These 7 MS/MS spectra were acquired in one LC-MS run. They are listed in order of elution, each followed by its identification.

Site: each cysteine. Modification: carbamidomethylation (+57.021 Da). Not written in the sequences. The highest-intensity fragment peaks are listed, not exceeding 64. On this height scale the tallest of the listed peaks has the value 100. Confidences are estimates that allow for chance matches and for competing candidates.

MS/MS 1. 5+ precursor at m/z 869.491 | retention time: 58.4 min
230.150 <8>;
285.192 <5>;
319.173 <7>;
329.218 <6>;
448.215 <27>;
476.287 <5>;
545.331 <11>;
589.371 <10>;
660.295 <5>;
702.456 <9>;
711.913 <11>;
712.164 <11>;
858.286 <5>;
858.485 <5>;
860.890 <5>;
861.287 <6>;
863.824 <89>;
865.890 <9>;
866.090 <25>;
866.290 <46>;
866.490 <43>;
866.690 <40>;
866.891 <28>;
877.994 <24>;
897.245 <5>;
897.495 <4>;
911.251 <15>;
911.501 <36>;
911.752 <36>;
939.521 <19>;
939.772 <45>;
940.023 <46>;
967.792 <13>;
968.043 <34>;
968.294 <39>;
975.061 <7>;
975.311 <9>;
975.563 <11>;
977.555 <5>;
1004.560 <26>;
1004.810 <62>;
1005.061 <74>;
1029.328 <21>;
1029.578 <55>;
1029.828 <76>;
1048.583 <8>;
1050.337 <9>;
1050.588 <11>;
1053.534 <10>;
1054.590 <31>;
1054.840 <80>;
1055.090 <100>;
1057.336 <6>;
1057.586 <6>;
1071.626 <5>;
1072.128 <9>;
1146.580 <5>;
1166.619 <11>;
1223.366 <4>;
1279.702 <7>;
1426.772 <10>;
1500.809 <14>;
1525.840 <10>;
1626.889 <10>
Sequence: KTVFIIGATNRPDIIDPALLRPGRLDQLIYIPLPDEGSR - good
Explained intensity: 27%
Backbone bonds with an ion: 12 of 38
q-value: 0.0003
Precursor neutral mass: 4342.419 Da
Order taken from the database: K1-T2, G7-D13, I14-D16, P17-D26, Q27-I29, Y30-L33, P34-D35, G37-R39
Fragment annotation:
230.150 <8> [b2];
285.192 <5> [?];
319.173 <7> [y3];
329.218 <6> [b3];
448.215 <27> [y4];
476.287 <5> [b4];
545.331 <11> [?];
589.371 <10> [b5];
660.295 <5> [y6];
702.456 <9> [b6];
711.913 <11> [?];
712.164 <11> [?];
858.286 <5> [?];
858.485 <5> [?];
860.890 <5> [?];
861.287 <6> [?];
863.824 <89> [y23^3];
865.890 <9> [p-18^5];
866.090 <25> [p-17^5];
866.290 <46> [p-17^5 iso1];
866.490 <43> [p-17^5 iso2];
866.690 <40> [p-17^5 iso3];
866.891 <28> [?];
877.994 <24> [b16^2];
897.245 <5> [?];
897.495 <4> [?];
911.251 <15> [?];
911.501 <36> [?];
911.752 <36> [?];
939.521 <19> [?];
939.772 <45> [?];
940.023 <46> [?];
967.792 <13> [?];
968.043 <34> [?];
968.294 <39> [?];
975.061 <7> [?];
975.311 <9> [?];
975.563 <11> [?];
977.555 <5> [y26^3];
1004.560 <26> [?];
1004.810 <62> [?];
1005.061 <74> [?];
1029.328 <21> [?];
1029.578 <55> [?];
1029.828 <76> [?];
1048.583 <8> [?];
1050.337 <9> [?];
1050.588 <11> [?];
1053.534 <10> [?];
1054.590 <31> [?];
1054.840 <80> [?];
1055.090 <100> [?];
1057.336 <6> [?];
1057.586 <6> [?];
1071.626 <5> [?];
1072.128 <9> [?];
1146.580 <5> [y10];
1166.619 <11> [?];
1223.366 <4> [?];
1279.702 <7> [?];
1426.772 <10> [?];
1500.809 <14> [y13];
1525.840 <10> [?];
1626.889 <10> [?]

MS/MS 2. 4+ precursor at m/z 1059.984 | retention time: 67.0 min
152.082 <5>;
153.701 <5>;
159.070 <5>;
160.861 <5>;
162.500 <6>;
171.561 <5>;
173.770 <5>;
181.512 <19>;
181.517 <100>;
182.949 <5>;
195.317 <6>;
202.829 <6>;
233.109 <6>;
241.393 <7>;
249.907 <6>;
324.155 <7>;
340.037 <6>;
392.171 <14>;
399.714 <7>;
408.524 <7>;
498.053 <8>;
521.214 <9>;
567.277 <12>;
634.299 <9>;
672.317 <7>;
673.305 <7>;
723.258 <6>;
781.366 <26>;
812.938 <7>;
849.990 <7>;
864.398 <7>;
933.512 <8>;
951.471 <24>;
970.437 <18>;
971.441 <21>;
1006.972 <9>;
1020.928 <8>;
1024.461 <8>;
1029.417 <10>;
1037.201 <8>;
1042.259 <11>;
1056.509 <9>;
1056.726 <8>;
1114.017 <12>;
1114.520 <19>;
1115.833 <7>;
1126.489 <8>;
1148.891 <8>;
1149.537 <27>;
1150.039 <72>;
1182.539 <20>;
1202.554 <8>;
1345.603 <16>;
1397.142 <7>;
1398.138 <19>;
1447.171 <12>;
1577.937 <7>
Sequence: IPIDHIDFDFEVRDGAGDVDAPPEDGVYCAGLFLEGCR - good
Explained intensity: 42%
Backbone bonds with an ion: 12 of 37
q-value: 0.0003
Precursor neutral mass: 4235.907 Da
Order taken from the database: I1-D18, P22-G26, C29-A30, G31-L32, G36-R38
Fragment annotation:
152.082 <5> [?];
153.701 <5> [?];
159.070 <5> [?];
160.861 <5> [?];
162.500 <6> [?];
171.561 <5> [?];
173.770 <5> [?];
181.512 <19> [?];
181.517 <100> [?];
182.949 <5> [?];
195.317 <6> [?];
202.829 <6> [?];
233.109 <6> [?];
241.393 <7> [?];
249.907 <6> [?];
324.155 <7> [internal-PPE];
340.037 <6> [?];
392.171 <14> [y3];
399.714 <7> [?];
408.524 <7> [?];
498.053 <8> [?];
521.214 <9> [y4];
567.277 <12> [?];
634.299 <9> [y5];
672.317 <7> [?];
673.305 <7> [y11^2];
723.258 <6> [?];
781.366 <26> [y6];
812.938 <7> [?];
849.990 <7> [?];
864.398 <7> [?];
933.512 <8> [?];
951.471 <24> [y8];
970.437 <18> [y17^2];
971.441 <21> [?];
1006.972 <9> [b18^2];
1020.928 <8> [?];
1024.461 <8> [?];
1029.417 <10> [?];
1037.201 <8> [?];
1042.259 <11> [?];
1056.509 <9> [b19^2];
1056.726 <8> [?];
1114.017 <12> [b20^2];
1114.520 <19> [b20^2 iso1];
1115.833 <7> [?];
1126.489 <8> [?];
1148.891 <8> [?];
1149.537 <27> [b21^2];
1150.039 <72> [b21^2 iso1];
1182.539 <20> [y10];
1202.554 <8> [?];
1345.603 <16> [y11];
1397.142 <7> [b26^2];
1398.138 <19> [?];
1447.171 <12> [?];
1577.937 <7> [?]

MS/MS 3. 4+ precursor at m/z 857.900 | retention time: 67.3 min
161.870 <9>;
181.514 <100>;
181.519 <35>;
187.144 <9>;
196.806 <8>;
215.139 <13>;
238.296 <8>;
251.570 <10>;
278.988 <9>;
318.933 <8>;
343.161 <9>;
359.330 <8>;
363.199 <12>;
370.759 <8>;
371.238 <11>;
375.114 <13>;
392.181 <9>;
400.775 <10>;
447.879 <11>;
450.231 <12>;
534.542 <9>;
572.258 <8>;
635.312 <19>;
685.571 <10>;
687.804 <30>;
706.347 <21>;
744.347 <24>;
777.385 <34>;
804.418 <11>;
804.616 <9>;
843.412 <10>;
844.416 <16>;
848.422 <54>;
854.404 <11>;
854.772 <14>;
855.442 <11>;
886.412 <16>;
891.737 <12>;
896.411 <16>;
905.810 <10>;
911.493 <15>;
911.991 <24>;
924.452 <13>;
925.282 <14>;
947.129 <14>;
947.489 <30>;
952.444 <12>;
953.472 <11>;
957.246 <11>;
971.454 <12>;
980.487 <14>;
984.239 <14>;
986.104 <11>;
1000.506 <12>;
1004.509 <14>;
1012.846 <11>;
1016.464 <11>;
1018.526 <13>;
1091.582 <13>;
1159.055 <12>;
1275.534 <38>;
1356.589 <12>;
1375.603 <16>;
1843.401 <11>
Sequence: TPAETGSGLSDGSDVIMATFTDDAAAVAAANASTSR - good
Explained intensity: 27%
Backbone bonds with an ion: 10 of 35
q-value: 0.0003
Precursor neutral mass: 3427.571 Da
Order taken from the database: T1-D14, V15-I16, M17-A25, N31-A32, T34-R36
Fragment annotation:
161.870 <9> [?];
181.514 <100> [?];
181.519 <35> [?];
187.144 <9> [?];
196.806 <8> [?];
215.139 <13> [?];
238.296 <8> [?];
251.570 <10> [?];
278.988 <9> [?];
318.933 <8> [?];
343.161 <9> [?];
359.330 <8> [?];
363.199 <12> [y3];
370.759 <8> [?];
371.238 <11> [?];
375.114 <13> [internal-DGSD];
392.181 <9> [?];
400.775 <10> [?];
447.879 <11> [?];
450.231 <12> [y4];
534.542 <9> [?];
572.258 <8> [?];
635.312 <19> [y6];
685.571 <10> [?];
687.804 <30> [?];
706.347 <21> [y7];
744.347 <24> [?];
777.385 <34> [y8];
804.418 <11> [?];
804.616 <9> [?];
843.412 <10> [?];
844.416 <16> [?];
848.422 <54> [y9];
854.404 <11> [?];
854.772 <14> [?];
855.442 <11> [?];
886.412 <16> [?];
891.737 <12> [?];
896.411 <16> [?];
905.810 <10> [?];
911.493 <15> [?];
911.991 <24> [?];
924.452 <13> [?];
925.282 <14> [?];
947.129 <14> [?];
947.489 <30> [y10];
952.444 <12> [?];
953.472 <11> [?];
957.246 <11> [?];
971.454 <12> [y20^2];
980.487 <14> [?];
984.239 <14> [?];
986.104 <11> [?];
1000.506 <12> [?];
1004.509 <14> [?];
1012.846 <11> [?];
1016.464 <11> [?];
1018.526 <13> [y11];
1091.582 <13> [?];
1159.055 <12> [?];
1275.534 <38> [b14];
1356.589 <12> [b15-18];
1375.603 <16> [?];
1843.401 <11> [?]

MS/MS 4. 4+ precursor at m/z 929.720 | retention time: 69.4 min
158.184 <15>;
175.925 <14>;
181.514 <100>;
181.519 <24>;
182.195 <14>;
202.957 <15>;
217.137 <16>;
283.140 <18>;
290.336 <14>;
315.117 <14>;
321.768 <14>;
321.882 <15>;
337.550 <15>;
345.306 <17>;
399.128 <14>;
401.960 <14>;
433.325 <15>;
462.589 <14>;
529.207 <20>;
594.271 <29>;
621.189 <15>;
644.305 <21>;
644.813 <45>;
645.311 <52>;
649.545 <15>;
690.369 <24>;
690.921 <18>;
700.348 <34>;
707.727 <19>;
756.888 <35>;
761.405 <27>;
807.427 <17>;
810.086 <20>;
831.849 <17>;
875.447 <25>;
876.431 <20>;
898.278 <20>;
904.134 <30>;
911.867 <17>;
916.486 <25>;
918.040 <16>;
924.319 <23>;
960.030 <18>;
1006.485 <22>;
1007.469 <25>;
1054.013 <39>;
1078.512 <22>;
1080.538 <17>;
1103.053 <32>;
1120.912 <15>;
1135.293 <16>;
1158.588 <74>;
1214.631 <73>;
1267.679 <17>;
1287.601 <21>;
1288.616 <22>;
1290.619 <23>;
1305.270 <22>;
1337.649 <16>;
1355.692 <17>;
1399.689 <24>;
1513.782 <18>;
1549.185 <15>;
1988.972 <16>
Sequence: MLNEDELRDAVLLVFANKQDLPNAMNAAEITEK - good
Explained intensity: 34%
Backbone bonds with an ion: 8 of 32
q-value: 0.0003
Precursor neutral mass: 3714.851 Da
Order taken from the database: M1-A10, V11-L12, V14-L21, P22-A24, A28-K33
Fragment annotation:
158.184 <15> [?];
175.925 <14> [?];
181.514 <100> [?];
181.519 <24> [?];
182.195 <14> [?];
202.957 <15> [?];
217.137 <16> [a2];
283.140 <18> [internal-PNA];
290.336 <14> [?];
315.117 <14> [?];
321.768 <14> [?];
321.882 <15> [?];
337.550 <15> [?];
345.306 <17> [?];
399.128 <14> [?];
401.960 <14> [?];
433.325 <15> [?];
462.589 <14> [?];
529.207 <20> [?];
594.271 <29> [b10^2];
621.189 <15> [?];
644.305 <21> [?];
644.813 <45> [y12^2];
645.311 <52> [y12^2 iso1];
649.545 <15> [?];
690.369 <24> [y6];
690.921 <18> [?];
700.348 <34> [b12^2];
707.727 <19> [?];
756.888 <35> [b13^2];
761.405 <27> [y7];
807.427 <17> [?];
810.086 <20> [b21^3];
831.849 <17> [?];
875.447 <25> [y8];
876.431 <20> [?];
898.278 <20> [?];
904.134 <30> [b24^3];
911.867 <17> [?];
916.486 <25> [?];
918.040 <16> [?];
924.319 <23> [?];
960.030 <18> [?];
1006.485 <22> [y9];
1007.469 <25> [?];
1054.013 <39> [?];
1078.512 <22> [?];
1080.538 <17> [?];
1103.053 <32> [?];
1120.912 <15> [?];
1135.293 <16> [?];
1158.588 <74> [?];
1214.631 <73> [b21^2];
1267.679 <17> [?];
1287.601 <21> [?];
1288.616 <22> [y12];
1290.619 <23> [?];
1305.270 <22> [?];
1337.649 <16> [?];
1355.692 <17> [b24^2];
1399.689 <24> [b12];
1513.782 <18> [?];
1549.185 <15> [?];
1988.972 <16> [?]

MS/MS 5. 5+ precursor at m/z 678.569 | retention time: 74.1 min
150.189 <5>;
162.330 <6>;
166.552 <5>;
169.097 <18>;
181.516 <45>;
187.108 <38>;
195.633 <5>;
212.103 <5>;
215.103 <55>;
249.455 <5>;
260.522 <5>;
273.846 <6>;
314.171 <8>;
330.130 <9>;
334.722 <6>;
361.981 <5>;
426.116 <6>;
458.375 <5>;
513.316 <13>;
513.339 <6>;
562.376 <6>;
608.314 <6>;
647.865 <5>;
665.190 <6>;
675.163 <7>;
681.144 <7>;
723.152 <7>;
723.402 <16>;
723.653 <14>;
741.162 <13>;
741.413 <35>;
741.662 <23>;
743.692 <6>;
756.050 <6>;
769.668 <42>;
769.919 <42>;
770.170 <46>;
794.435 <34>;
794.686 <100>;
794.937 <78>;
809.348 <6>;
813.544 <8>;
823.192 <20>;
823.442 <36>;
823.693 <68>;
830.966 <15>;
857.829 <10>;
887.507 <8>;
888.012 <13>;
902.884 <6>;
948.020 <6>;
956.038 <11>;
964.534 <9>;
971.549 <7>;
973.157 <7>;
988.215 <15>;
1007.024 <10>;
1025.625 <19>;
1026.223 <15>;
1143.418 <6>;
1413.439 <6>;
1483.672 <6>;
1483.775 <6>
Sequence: VDVDAGDFFKVTALHLAAIENHPDIVEVLLK - good
Explained intensity: 19%
Backbone bonds with an ion: 8 of 30
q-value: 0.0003
Precursor neutral mass: 3387.809 Da
Order taken from the database: V1-D2, D4-L14, A17-H22, P23-D24, I25-E27, V28-K31
Fragment annotation:
150.189 <5> [?];
162.330 <6> [?];
166.552 <5> [?];
169.097 <18> [?];
181.516 <45> [?];
187.108 <38> [a2];
195.633 <5> [?];
212.103 <5> [?];
215.103 <55> [b2];
249.455 <5> [?];
260.522 <5> [?];
273.846 <6> [?];
314.171 <8> [b3];
330.130 <9> [?];
334.722 <6> [?];
361.981 <5> [?];
426.116 <6> [?];
458.375 <5> [?];
513.316 <13> [y9^2];
513.339 <6> [?];
562.376 <6> [?];
608.314 <6> [?];
647.865 <5> [?];
665.190 <6> [?];
675.163 <7> [p-17^5];
681.144 <7> [?];
723.152 <7> [?];
723.402 <16> [?];
723.653 <14> [?];
741.162 <13> [?];
741.413 <35> [?];
741.662 <23> [?];
743.692 <6> [?];
756.050 <6> [?];
769.668 <42> [?];
769.919 <42> [?];
770.170 <46> [?];
794.435 <34> [?];
794.686 <100> [?];
794.937 <78> [?];
809.348 <6> [?];
813.544 <8> [y7];
823.192 <20> [?];
823.442 <36> [?];
823.693 <68> [?];
830.966 <15> [y15^2];
857.829 <10> [?];
887.507 <8> [y16^2];
888.012 <13> [y16^2 iso1];
902.884 <6> [?];
948.020 <6> [?];
956.038 <11> [y17^2];
964.534 <9> [?];
971.549 <7> [?];
973.157 <7> [b27^3];
988.215 <15> [?];
1007.024 <10> [?];
1025.625 <19> [y9];
1026.223 <15> [?];
1143.418 <6> [?];
1413.439 <6> [?];
1483.672 <6> [?];
1483.775 <6> [?]

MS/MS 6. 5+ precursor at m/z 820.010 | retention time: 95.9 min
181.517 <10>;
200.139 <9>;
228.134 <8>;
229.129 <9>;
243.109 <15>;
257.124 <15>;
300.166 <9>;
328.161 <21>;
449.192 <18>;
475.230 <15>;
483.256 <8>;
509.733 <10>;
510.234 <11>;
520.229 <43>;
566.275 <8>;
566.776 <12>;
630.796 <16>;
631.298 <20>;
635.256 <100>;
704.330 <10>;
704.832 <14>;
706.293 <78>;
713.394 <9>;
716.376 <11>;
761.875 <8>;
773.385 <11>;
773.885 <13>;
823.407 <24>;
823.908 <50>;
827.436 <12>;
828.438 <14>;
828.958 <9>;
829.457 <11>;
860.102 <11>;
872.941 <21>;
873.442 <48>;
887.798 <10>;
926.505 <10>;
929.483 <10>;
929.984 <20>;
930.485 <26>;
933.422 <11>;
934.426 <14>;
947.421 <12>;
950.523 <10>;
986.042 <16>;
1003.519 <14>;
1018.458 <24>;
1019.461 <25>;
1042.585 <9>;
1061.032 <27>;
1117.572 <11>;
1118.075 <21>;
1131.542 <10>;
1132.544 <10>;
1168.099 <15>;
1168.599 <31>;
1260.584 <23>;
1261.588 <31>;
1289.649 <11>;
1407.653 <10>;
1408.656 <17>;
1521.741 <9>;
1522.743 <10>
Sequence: GAGAAFGSAQEALEFINQTLDFLVTSRPTAVNLADACNR - good
Explained intensity: 49%
Backbone bonds with an ion: 16 of 38
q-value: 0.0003
Precursor neutral mass: 4095.014 Da
Order taken from the database: G1-A4, G7-E11, I16-F22, T25-V31, N32-L33, C37-R39
Fragment annotation:
181.517 <10> [?];
200.139 <9> [?];
228.134 <8> [?];
229.129 <9> [a4];
243.109 <15> [?];
257.124 <15> [b4];
300.166 <9> [a5];
328.161 <21> [b5];
449.192 <18> [y3];
475.230 <15> [b6];
483.256 <8> [internal-PTAVN];
509.733 <10> [?];
510.234 <11> [?];
520.229 <43> [y4];
566.275 <8> [?];
566.776 <12> [?];
630.796 <16> [?];
631.298 <20> [?];
635.256 <100> [y5];
704.330 <10> [?];
704.832 <14> [?];
706.293 <78> [y6];
713.394 <9> [?];
716.376 <11> [?];
761.875 <8> [?];
773.385 <11> [?];
773.885 <13> [?];
823.407 <24> [y15^2];
823.908 <50> [?];
827.436 <12> [?];
828.438 <14> [?];
828.958 <9> [?];
829.457 <11> [?];
860.102 <11> [?];
872.941 <21> [y16^2];
873.442 <48> [?];
887.798 <10> [?];
926.505 <10> [?];
929.483 <10> [y17^2];
929.984 <20> [y17^2 iso1];
930.485 <26> [y17^2 iso2];
933.422 <11> [y8];
934.426 <14> [?];
947.421 <12> [b11];
950.523 <10> [?];
986.042 <16> [?];
1003.519 <14> [?];
1018.458 <24> [b12];
1019.461 <25> [b12 iso1];
1042.585 <9> [?];
1061.032 <27> [?];
1117.572 <11> [?];
1118.075 <21> [?];
1131.542 <10> [b13];
1132.544 <10> [b13 iso1];
1168.099 <15> [?];
1168.599 <31> [?];
1260.584 <23> [b14];
1261.588 <31> [b14 iso1];
1289.649 <11> [?];
1407.653 <10> [b15];
1408.656 <17> [?];
1521.741 <9> [?];
1522.743 <10> [?]

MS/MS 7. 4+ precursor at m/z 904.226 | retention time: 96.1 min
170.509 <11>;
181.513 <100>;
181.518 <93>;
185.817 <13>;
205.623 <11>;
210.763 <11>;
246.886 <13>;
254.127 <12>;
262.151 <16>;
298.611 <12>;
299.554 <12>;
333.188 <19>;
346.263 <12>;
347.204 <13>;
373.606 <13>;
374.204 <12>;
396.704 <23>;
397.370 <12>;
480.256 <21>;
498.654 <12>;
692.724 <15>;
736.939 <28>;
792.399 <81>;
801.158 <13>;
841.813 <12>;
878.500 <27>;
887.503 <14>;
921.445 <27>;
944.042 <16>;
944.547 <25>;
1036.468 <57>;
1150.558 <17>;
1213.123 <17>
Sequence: SDKTVKDLVLLLFETALLSSGFSLDEPNTFASR - good
Explained intensity: 45%
Backbone bonds with an ion: 9 of 32
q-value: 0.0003
Precursor neutral mass: 3612.875 Da
Order taken from the database: S1-F13, E14-A16, L18-L24, P27-T29, S32-R33
Fragment annotation:
170.509 <11> [?];
181.513 <100> [?];
181.518 <93> [?];
185.817 <13> [?];
205.623 <11> [?];
210.763 <11> [?];
246.886 <13> [?];
254.127 <12> [?];
262.151 <16> [y2];
298.611 <12> [?];
299.554 <12> [?];
333.188 <19> [y3];
346.263 <12> [?];
347.204 <13> [?];
373.606 <13> [?];
374.204 <12> [?];
396.704 <23> [y7^2];
397.370 <12> [?];
480.256 <21> [y4];
498.654 <12> [?];
692.724 <15> [?];
736.939 <28> [b13^2];
792.399 <81> [y7];
801.158 <13> [?];
841.813 <12> [?];
878.500 <27> [b16-18^2];
887.503 <14> [b16^2];
921.445 <27> [y8];
944.042 <16> [b17^2];
944.547 <25> [b17^2 iso1];
1036.468 <57> [y9];
1150.558 <17> [?];
1213.123 <17> [?]

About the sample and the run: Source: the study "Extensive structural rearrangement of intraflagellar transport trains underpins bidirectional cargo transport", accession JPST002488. The sample originates from Chlamydomonas reinhardtii. Deciliated cilia cross-linked in situ with 1 mM DSSO, acetone precipitated, reduced, alkylated, digested with trypsin/LysC, C18 desalted, fractionated by Superdex 30 size exclusion chromatography; Orbitrap Eclipse LC-MS with FAIMS at several compensation voltages. For digestion, trypsin was used. The mass spectrometer was Orbitrap Eclipse.